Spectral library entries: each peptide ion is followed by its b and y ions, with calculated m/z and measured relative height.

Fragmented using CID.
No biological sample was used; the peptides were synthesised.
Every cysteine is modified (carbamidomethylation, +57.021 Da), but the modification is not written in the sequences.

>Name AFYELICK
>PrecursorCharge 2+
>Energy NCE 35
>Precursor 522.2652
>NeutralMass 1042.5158
# Mass	I(rel)	Ion
825.4175	1000	y(6)
307.1435	610	y(2)
737.3868	520	b(6)
420.2275	370	y(3)
624.3028	340	b(5)
662.3542	310	y(5)
413.2124	270	y(6)(2+)
533.3116	230	y(4)
219.1128	220	b(2)
897.4175	200	b(7)
511.2187	130	b(4)
382.1761	90	b(3)
486.7466	60	y(7)(2+)
972.4859	10	y(7)
//

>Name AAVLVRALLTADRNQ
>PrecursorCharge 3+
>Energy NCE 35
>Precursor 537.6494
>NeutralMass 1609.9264
# Mass	I(rel)	Ion
532.2474	1000	y(4)
454.3024	620	b(5)
504.8318	580	b(10)(2+)
704.3322	560	y(6)
397.7660	490	b(8)(2+)
603.2845	390	y(5)
675.9144	390	b(13)(2+)
734.9333	320	y(13)(2+)
352.6697	310	y(6)(2+)
817.4163	310	y(7)
732.9359	260	b(14)(2+)
685.3992	240	y(12)(2+)
409.2118	230	y(7)(2+)
794.5247	230	b(8)
907.6088	200	b(9)
628.8571	180	y(11)(2+)
681.4406	130	b(7)
242.1499	100	b(3)
355.2340	90	b(4)
417.2205	90	y(3)
579.3229	70	y(10)(2+)
302.1459	60	y(5)(2+)
597.8639	50	b(12)(2+)
610.4035	50	b(6)
341.2239	40	b(7)(2+)
261.1194	20	y(2)
305.7054	20	b(6)(2+)
770.4519	20	y(14)(2+)
1008.6564	20	b(10)
501.2724	10	y(9)(2+)
//

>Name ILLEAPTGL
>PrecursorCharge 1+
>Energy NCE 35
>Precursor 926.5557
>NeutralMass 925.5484
# Mass	I(rel)	Ion
387.2238	1000	y(4)
540.3392	350	b(5)
458.2609	340	y(5)
795.4611	310	b(8)
700.3876	180	y(7)
738.4396	110	b(7)
587.3035	80	y(6)
637.3920	60	b(6)
813.4716	30	y(8)
290.1711	20	y(3)
469.3021	20	b(4)
//

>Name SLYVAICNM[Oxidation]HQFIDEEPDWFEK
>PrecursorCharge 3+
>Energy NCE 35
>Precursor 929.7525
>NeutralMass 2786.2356
# Mass	I(rel)	Ion
1163.0012	1000	y(18)(2+)
821.3828	900	y(6)
1127.4827	780	y(17)(2+)
740.8392	690	b(12)(2+)
983.9373	660	b(16)(2+)
1070.9406	650	y(16)(2+)
1212.5354	510	y(19)(2+)
1194.4950	470	y(9)
921.4499	450	b(8)
1079.4680	290	y(8)
797.3812	270	b(13)(2+)
919.4160	240	b(15)(2+)
1307.5790	230	y(10)
791.8566	180	y(12)(2+)
950.4254	170	y(7)
364.1867	150	b(3)
990.9253	150	y(15)(2+)
534.2922	140	b(5)
647.3763	140	b(6)
854.8947	140	b(14)(2+)
807.4069	130	b(7)
1256.5510	130	b(20)(2+)
860.3861	110	y(13)(2+)
1183.0168	110	b(19)(2+)
463.2551	90	b(4)
609.3031	90	y(4)
727.8273	90	y(11)(2+)
1294.0670	90	y(20)(2+)
667.3050	80	b(11)(2+)
1480.6711	70	b(12)
423.2238	60	y(3)
654.2932	60	y(10)(2+)
724.3301	60	y(5)
1593.7552	60	b(13)
597.7511	50	y(9)(2+)
1032.4637	50	b(17)(2+)
1068.4852	50	b(9)
603.2758	40	b(10)(2+)
1089.9772	40	b(18)(2+)
540.2377	30	y(8)(2+)
1321.0724	30	b(21)(2+)
1333.6028	30	b(11)
411.1951	20	y(6)(2+)
475.7163	20	y(7)(2+)
1205.5442	20	b(10)
1454.6475	20	y(11)
1966.8673	20	b(16)
276.1554	10	y(2)
305.1552	10	y(4)(2+)
362.6687	10	y(5)(2+)
933.9038	10	y(14)(2+)
1582.7061	10	y(12)
//

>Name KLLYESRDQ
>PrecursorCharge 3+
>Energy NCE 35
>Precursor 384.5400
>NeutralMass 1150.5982
# Mass	I(rel)	Ion
505.2365	1000	y(4)
367.7078	875	b(6)(2+)
324.1918	708	b(5)(2+)
518.3337	625	b(4)
355.2704	583	b(3)
503.2718	458	b(8)(2+)
445.7584	375	b(7)(2+)
512.2589	292	y(8)(2+)
253.1219	250	y(4)(2+)
242.1863	125	b(2)
262.1034	125	y(2)
317.6432	125	y(5)(2+)
399.1748	125	y(6)(2+)
418.2045	125	y(3)
647.3763	125	b(5)
147.0764	83	y(1)
259.6705	83	b(4)(2+)
634.2791	83	y(5)
455.7169	42	y(7)(2+)
//

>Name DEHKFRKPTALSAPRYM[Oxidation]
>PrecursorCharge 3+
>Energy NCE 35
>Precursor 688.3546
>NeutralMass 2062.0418
# Mass	I(rel)	Ion
777.4165	1000	y(13)(2+)
841.4640	754	y(14)(2+)
741.3966	606	b(13)(2+)
740.3396	590	y(6)
662.3621	459	b(11)(2+)
653.3076	426	y(5)
582.2704	410	y(4)
605.8200	229	b(10)(2+)
853.4236	229	y(7)
941.4952	180	b(7)
561.7842	164	y(10)(2+)
703.8823	164	y(12)(2+)
924.4608	164	y(8)
382.1357	148	b(3)
471.2512	131	b(7)(2+)
510.2307	131	b(4)
657.2991	131	b(5)
705.8781	131	b(12)(2+)
813.4002	115	b(6)
909.9934	115	y(15)(2+)
625.8317	98	y(11)(2+)
570.3015	82	b(9)(2+)
789.9230	82	b(14)(2+)
1122.5612	82	y(10)
519.7776	66	b(8)(2+)
867.9736	49	b(15)(2+)
949.5052	49	b(16)(2+)
1025.5084	49	y(9)
329.1166	33	y(2)
462.7340	33	y(8)(2+)
513.2579	16	y(9)(2+)
//

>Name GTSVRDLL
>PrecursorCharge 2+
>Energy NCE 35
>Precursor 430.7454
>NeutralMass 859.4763
# Mass	I(rel)	Ion
729.3890	1000	b(7)
702.4145	930	y(6)
351.7109	500	y(6)(2+)
365.1981	360	b(7)(2+)
516.3140	270	y(4)
132.1019	220	y(1)
159.0764	220	b(2)
615.3824	180	y(5)
616.3049	130	b(6)
501.2780	100	b(5)
245.1860	70	y(2)
402.2347	70	y(7)(2+)
345.1768	40	b(4)
360.2129	30	y(3)
246.1084	20	b(3)
308.6561	20	b(6)(2+)
//

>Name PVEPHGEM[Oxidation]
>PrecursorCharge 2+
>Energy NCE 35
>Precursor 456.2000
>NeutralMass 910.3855
# Mass	I(rel)	Ion
586.2290	1000	y(5)
715.2715	1000	y(6)
166.0532	909	y(1)
326.1711	773	b(3)
352.1173	667	y(3)
407.6736	606	y(7)(2+)
560.2827	576	b(5)
746.3468	576	b(7)
197.1284	515	b(2)
489.1762	515	y(4)
423.2238	485	b(4)
373.6770	379	b(7)(2+)
814.3400	288	y(7)
617.3042	167	b(6)
295.0958	136	y(2)
309.1557	136	b(6)(2+)
245.0917	45	y(4)(2+)
280.6450	45	b(5)(2+)
358.1394	45	y(6)(2+)
//

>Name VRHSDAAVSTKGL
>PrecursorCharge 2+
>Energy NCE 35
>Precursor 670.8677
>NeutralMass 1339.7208
# Mass	I(rel)	Ion
836.4373	1000	b(8)
605.3204	770	b(12)(2+)
595.2947	580	b(5)
576.8096	470	b(11)(2+)
746.4407	390	y(8)
1024.5171	370	b(10)
418.2660	290	y(4)
737.3689	280	b(7)
505.2980	250	y(5)
604.3665	250	y(6)
317.2183	180	y(3)
923.4694	180	b(9)
621.3335	90	y(12)(2+)
256.1768	70	b(2)
369.1881	70	b(7)(2+)
512.7621	60	b(10)(2+)
480.2677	50	b(4)
1085.5586	50	y(11)
431.2375	30	y(9)(2+)
462.2383	30	b(9)(2+)
543.2829	30	y(11)(2+)
861.4677	30	y(9)
393.2357	20	b(3)
666.3318	20	b(6)
948.4996	20	y(10)
1152.6119	20	b(11)
302.6869	10	y(6)(2+)
675.4036	10	y(7)
//

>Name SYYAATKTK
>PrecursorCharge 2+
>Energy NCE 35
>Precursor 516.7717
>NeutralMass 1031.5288
# Mass	I(rel)	Ion
782.4407	1000	y(7)
391.7240	705	y(7)(2+)
251.1026	603	b(2)
473.2556	192	y(8)(2+)
393.1951	115	b(7)(2+)
310.1923	51	y(6)(2+)
619.3774	26	y(6)
477.3031	13	y(4)
//

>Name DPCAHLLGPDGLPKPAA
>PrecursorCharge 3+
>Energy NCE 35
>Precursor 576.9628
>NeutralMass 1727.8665
# Mass	I(rel)	Ion
483.2926	1000	y(5)
623.7979	950	b(12)(2+)
567.2559	760	b(11)(2+)
461.7533	400	y(10)(2+)
518.2953	400	y(11)(2+)
820.4167	360	b(16)(2+)
538.7451	320	b(10)(2+)
807.3818	280	b(7)
433.2425	220	y(9)(2+)
864.4033	180	b(8)
653.3981	150	y(7)
258.1448	100	y(3)
678.8853	100	y(14)(2+)
694.2977	100	b(6)
865.4778	100	y(9)
242.1499	80	y(5)(2+)
758.9007	80	y(15)(2+)
432.7053	70	b(8)(2+)
768.4250	70	y(8)
481.2317	60	b(9)(2+)
596.3766	60	y(6)
784.8981	60	b(15)(2+)
643.3668	50	y(13)(2+)
736.3718	50	b(14)(2+)
922.4993	50	y(10)
1133.5044	50	b(11)
404.1945	40	b(7)(2+)
444.1548	40	b(4)
373.1176	30	b(3)
672.3243	30	b(13)(2+)
213.0870	20	b(2)
298.6920	20	y(6)(2+)
327.2027	20	y(7)(2+)
347.6525	20	b(6)(2+)
386.2398	20	y(4)
1246.5885	20	b(12)
384.7162	10	y(8)(2+)
581.2137	10	b(5)
//

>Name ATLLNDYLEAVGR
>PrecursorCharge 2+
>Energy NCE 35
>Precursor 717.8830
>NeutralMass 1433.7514
# Mass	I(rel)	Ion
1036.5059	1000	y(9)
631.8406	470	y(11)(2+)
531.2885	460	y(5)
1203.6256	420	b(11)
644.3726	410	y(6)
232.1404	360	y(2)
1149.5898	320	y(10)
402.2459	310	y(4)
922.4629	310	y(8)
807.4359	290	y(7)
904.4775	170	b(8)
331.2088	150	y(3)
399.2602	150	b(4)
628.3301	150	b(6)
575.2986	140	y(10)(2+)
1033.5200	140	b(9)
791.3934	120	b(7)
513.3031	110	b(5)
682.3644	110	y(12)(2+)
1104.5571	100	b(10)
286.1761	80	b(3)
1262.6740	50	y(11)
518.7565	30	y(9)(2+)
1260.6471	30	b(12)
404.2216	10	y(7)(2+)
//

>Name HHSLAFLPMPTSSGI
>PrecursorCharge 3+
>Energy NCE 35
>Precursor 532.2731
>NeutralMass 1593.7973
# Mass	I(rel)	Ion
403.7190	1000	b(7)(2+)
732.3586	865	b(14)(2+)
789.3811	311	y(8)
517.7656	230	b(9)(2+)
475.2412	216	b(4)
703.8479	176	b(13)(2+)
452.2454	149	b(8)(2+)
561.2878	135	y(6)
660.3319	122	b(12)(2+)
806.4308	122	b(7)
693.3467	108	b(6)
347.1770	68	b(6)(2+)
189.1234	41	y(2)
276.1554	41	y(3)
363.1874	27	y(4)
464.2351	27	y(5)
546.2783	27	b(5)
692.3284	27	y(7)
//

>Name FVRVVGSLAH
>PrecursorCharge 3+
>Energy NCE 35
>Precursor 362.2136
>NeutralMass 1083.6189
# Mass	I(rel)	Ion
419.7483	1000	y(8)(2+)
484.2514	961	y(5)
469.2825	589	y(9)(2+)
301.1947	373	b(5)(2+)
502.3136	235	b(4)
329.7054	216	b(6)(2+)
247.1441	177	b(2)
340.1979	177	y(3)
251.6604	137	b(4)(2+)
427.2299	137	y(4)
156.0768	118	y(1)
601.3820	118	b(5)
227.1139	78	y(2)
242.6293	78	y(5)(2+)
214.1186	39	y(4)(2+)
292.1635	39	y(6)(2+)
341.6978	39	y(7)(2+)
403.2452	39	b(3)
429.7634	39	b(8)(2+)
658.4035	39	b(6)
170.6026	20	y(3)(2+)
583.3198	20	y(6)
//